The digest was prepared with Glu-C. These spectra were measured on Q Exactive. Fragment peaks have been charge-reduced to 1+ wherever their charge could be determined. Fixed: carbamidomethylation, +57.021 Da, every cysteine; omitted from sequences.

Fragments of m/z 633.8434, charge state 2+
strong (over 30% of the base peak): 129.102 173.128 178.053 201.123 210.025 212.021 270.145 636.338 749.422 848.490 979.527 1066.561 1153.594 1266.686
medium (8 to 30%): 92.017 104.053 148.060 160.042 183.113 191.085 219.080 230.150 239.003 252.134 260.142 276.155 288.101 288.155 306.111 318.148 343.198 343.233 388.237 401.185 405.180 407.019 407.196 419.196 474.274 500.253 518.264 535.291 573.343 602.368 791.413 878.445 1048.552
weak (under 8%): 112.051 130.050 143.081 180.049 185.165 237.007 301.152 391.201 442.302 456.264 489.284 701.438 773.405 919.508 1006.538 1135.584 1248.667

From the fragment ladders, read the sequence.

Precursor: m/z 633.8434; charge: 2+; neutral mass: 1265.672 Da.

y ladder as read from the C-terminus, with water plus a proton (19.018) as the base:
y1 148.060: +129.042 = E
y2 276.155: +128.095 = K
y3 407.196: +131.041 = M
y4 535.291: +128.095 = K
y5 636.338: +101.047 = T
y6 749.422: +113.084 = L/I
y7 848.490: +99.068 = V
y8 979.527: +131.037 = M
y9 1066.561: +87.034 = S
y10 1153.594: +87.033 = S
Going from the last y ion to the whole peptide (MH+): 113.09 = L/I

The b series goes from the N-terminus, and its starting value is a proton (1.007):
b2 201.123: +200.116 = a gap, perhaps L/I + S, or T + V
b3 288.155: +87.032 = S
b4 419.196: +131.041 = M
b5 518.264: +99.068 = V

This spectrum was matched to ISSMVLTKMKE, which has a computed mass of 1265.672 Da. Telling L from I takes more than these masses.

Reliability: confident
Ions assigned: 148.060 (y1+ +E); 276.155 (y2+ +K); 407.196 (y3+ +M); 535.291 (y4+ +K); 636.338 (y5+ +T); 749.422 (y6+ +L); 848.490 (y7+ +V); 979.527 (y8+ +M); 1066.561 (y9+ +S); 1153.594 (y10+ +S); 201.123 (b2+ +IS); 288.155 (b3+ +S); 419.196 (b4+ +M); 518.264 (b5+ +V); 130.050 (y1-H2O+); 1048.552 (y9-H2O+); 1135.584 (y10-H2O+); 183.113 (b2-H2O+); 270.145 (b3-H2O+); 401.185 (b4-H2O+); 500.253 (b5-H2O+); 173.128 (a2+); 391.201 (a4+); 1266.686 (p+); 191.085 (int. SM-CO); 219.080 (int. SM); 230.150 (int. TK); 260.142 (int. KM); 288.101 (int. SSM-H2O); 306.111 (int. SSM); 318.148 (int. SMV); 343.233 (int. LTK); 388.237 (int. KMK); 405.180 (int. SSMV); 442.302 (int. VLTK); 474.274 (int. LTKM); 489.284 (int. TKMK); 104.053 (immonium M)